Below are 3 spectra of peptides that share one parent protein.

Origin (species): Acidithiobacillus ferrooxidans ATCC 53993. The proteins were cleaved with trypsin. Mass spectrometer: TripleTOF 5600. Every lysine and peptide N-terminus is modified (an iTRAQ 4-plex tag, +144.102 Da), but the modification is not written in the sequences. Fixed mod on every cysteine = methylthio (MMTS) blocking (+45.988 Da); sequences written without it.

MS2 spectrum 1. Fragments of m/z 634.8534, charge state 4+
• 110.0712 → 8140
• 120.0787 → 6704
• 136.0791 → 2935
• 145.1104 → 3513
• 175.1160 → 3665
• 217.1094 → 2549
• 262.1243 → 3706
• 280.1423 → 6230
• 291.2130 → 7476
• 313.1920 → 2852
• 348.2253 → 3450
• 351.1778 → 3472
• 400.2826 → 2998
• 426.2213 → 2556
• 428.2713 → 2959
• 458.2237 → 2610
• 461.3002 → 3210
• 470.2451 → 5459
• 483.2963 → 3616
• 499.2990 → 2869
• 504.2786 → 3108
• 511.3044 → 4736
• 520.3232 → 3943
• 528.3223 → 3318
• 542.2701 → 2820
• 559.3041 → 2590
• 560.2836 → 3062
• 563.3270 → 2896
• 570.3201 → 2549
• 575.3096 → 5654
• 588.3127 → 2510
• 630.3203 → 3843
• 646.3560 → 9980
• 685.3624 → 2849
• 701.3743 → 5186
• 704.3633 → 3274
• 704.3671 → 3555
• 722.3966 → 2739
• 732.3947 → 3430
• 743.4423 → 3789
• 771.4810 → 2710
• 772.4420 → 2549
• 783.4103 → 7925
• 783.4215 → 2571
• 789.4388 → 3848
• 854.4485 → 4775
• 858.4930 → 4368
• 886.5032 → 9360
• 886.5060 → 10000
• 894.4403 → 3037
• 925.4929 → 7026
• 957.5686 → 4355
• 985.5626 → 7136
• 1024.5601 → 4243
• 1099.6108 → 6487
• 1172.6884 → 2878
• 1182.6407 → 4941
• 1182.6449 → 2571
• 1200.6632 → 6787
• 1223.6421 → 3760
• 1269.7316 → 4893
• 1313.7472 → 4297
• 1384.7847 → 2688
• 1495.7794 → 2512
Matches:
* VRQPFNVNTLAQVAAHAALTDR [very strong]
Assignments:
- H immonium, 110.07
- F immonium, 120.08
- cleaved tag, 145.11
- y1, 175.12
- internal AAH, 280.14
- internal AAHA, 351.18
- b2, 400.28
- y4, 504.28
- b3-NH3, 511.30
- y5, 575.31
- y6, 646.36
- y7, 783.41
- y8, 854.45
- b6, 886.50
- y9, 925.49
- b7, 985.56
- y10, 1024.56
- b8, 1099.61
- b9-H2O, 1182.64
- b9, 1200.66
- y12, 1223.64
- b10, 1313.75
- b11, 1384.78

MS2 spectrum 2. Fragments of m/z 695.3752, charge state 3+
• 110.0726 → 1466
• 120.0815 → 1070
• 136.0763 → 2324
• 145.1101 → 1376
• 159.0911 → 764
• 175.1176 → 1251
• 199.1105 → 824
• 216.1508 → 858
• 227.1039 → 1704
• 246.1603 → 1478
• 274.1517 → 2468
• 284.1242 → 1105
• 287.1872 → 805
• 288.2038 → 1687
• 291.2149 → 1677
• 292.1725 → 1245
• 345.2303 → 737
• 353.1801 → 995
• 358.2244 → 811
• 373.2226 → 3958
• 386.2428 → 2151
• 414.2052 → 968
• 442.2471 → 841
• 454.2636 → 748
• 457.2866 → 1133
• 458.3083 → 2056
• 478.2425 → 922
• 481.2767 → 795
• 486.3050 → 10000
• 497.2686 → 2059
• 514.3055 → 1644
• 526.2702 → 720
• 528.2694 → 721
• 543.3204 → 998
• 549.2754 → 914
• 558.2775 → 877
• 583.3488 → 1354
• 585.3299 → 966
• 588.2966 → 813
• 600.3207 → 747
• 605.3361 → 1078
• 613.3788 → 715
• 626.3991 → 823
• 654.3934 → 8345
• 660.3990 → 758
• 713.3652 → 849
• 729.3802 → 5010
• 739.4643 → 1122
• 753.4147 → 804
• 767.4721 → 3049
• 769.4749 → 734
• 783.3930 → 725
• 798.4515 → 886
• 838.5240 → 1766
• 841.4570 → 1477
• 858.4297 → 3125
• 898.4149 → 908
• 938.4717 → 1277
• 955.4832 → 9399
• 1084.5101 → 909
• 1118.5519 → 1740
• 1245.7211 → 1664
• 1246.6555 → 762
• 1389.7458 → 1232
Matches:
* EVLPALAQYPEGSAPELR [very strong]
Assignments:
- Y immonium, 136.08
- cleaved tag, 145.11
- y1, 175.12
- internal PE, 227.10
- a1, 246.16
- b1, 274.15
- internal PEG, 284.12
- y2, 288.20
- a2, 345.23
- b2, 373.22
- a3, 458.31
- y9++, 478.24
- internal PALAQ, 481.28
- b3, 486.31
- y4-NH3, 497.27
- y4, 514.31
- b4, 583.35
- y5, 585.33
- a5, 626.40
- b5, 654.39
- y7, 729.38
- b6, 767.47
- b7, 838.52
- y8, 858.43
- y9-NH3, 938.47
- y9, 955.48
- y10, 1118.55

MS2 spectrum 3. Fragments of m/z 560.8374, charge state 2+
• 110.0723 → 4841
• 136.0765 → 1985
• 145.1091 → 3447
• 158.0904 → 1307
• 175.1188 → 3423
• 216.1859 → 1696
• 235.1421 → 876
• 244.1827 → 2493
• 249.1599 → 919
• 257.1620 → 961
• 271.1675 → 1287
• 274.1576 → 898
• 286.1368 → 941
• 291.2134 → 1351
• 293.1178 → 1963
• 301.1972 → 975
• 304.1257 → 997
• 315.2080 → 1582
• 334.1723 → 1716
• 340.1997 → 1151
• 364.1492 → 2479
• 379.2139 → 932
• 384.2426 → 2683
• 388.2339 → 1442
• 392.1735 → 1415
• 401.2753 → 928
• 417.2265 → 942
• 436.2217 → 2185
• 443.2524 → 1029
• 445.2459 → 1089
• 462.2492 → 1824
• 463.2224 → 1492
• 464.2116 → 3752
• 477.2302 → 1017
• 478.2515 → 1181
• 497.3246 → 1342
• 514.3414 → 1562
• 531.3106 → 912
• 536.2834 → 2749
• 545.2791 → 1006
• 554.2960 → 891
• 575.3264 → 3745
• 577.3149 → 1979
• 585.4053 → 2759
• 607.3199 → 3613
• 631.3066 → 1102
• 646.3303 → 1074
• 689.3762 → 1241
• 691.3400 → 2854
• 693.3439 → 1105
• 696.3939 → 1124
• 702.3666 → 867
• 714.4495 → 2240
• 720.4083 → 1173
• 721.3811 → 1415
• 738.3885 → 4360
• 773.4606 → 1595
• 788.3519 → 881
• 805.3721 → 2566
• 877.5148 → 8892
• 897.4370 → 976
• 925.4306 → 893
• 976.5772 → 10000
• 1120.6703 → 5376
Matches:
* VYEALLLR [very strong]
Assignments:
- Y immonium, 136.08
- cleaved tag, 145.11
- y1-NH3, 158.09
- y1, 175.12
- internal YEA, 364.15
- internal YEAL, 477.23
- b3, 536.28
- y5, 585.41
- b4, 607.32
- y6, 714.45
- b5, 720.41
- y7, 877.51

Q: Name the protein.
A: Histidinol-phosphate aminotransferase (hisC, A0A2W1KJI0).

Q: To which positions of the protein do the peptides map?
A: EVLPALAQYPEGSAPELR (59-76), VRQPFNVNTLAQVAAHAALTDR (253-274), VYEALLLR (321-328).

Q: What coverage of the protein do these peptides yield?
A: 48 of the 365 residues, or 13%.